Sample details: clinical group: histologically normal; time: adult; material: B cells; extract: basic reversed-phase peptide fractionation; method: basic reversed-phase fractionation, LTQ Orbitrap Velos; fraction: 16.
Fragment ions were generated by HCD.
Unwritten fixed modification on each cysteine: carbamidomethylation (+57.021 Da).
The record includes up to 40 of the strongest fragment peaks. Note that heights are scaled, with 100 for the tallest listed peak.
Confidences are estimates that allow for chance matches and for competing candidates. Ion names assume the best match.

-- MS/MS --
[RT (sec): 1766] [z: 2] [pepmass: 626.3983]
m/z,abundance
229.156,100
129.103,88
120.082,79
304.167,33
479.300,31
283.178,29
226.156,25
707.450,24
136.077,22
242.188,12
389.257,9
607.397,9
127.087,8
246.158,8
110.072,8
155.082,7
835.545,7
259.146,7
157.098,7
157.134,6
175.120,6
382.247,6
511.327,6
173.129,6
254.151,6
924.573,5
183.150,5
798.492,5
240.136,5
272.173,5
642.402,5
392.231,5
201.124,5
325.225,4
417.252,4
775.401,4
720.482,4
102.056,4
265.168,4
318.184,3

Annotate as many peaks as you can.
229.156 = y2, 511.327 = y5, 707.450 = y7, 835.545 = y8, 157.098 = b2, 304.167 = b3, 417.252 = b4, 642.402 = b6, 798.492 = b8, 129.103 = a2, 389.257 = a4, 127.087 = internal GP-CO, 155.082 = internal GP, 226.156 = internal KP, 242.188 = internal LK, 254.151 = internal PVG, 283.178 = internal GPK, 318.184 = internal GFL, 325.225 = internal KPV, 382.247 = internal KPVG, 479.300 = internal PVGPK, 120.082 = Imm-F

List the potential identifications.
1. VGFLKPVGPKPI: confident

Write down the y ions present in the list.
y2, y5, y7 and y8.

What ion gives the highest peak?
At m/z 229.156: y2, corresponding to the last 2 residues (PI), charge 1+.

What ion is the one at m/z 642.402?
What appears at m/z 642.402 is b6, namely the first 6 residues (VGFLKP), charge 1+.

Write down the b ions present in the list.
b2, b3, b4, b6 and b8.